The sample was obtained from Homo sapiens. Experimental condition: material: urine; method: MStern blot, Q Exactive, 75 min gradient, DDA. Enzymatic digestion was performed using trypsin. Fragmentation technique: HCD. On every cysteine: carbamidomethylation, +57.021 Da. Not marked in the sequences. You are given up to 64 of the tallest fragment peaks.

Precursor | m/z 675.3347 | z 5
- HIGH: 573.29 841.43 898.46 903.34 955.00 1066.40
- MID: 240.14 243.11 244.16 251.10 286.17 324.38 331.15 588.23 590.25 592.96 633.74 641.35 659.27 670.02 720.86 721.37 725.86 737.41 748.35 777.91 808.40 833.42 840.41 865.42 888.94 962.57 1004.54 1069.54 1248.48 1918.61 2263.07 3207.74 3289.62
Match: [+43.0058]-RMPCAEDYLSVVLNQLCVLHEKTPVSDR
Probability correct: 0.90
Modifications: carbamylation on the N-terminus
Monoisotopic mass: 3371.6425 Da
Precursor error: -1.6 ppm
Explained intensity: 59%
Bond coverage: 12 of 27
Source protein: Albumin (ALB, P02768)
Position in protein: 469-496
Neutral mass: 3371.637 Da
Order not shown by the fragments: R1-M2, P3-C4, E6-D7, S10-V11, Q15-L16, C17-T23, P24-R28
What each peak is: 573.29 y5+ | 720.86 y12++ | 841.43 y14++ | 898.46 y15++ | 955.00 y16++ | 1004.54 y17++ | 670.02 y17+++ | 331.15 b2+ | 588.23 b4+ | 659.27 b5+ | 903.34 b7+ | 1066.40 b8+ | 590.25 b9++ | 243.11 NQ internal | 286.17 SVV internal | 721.37 y12++ iso1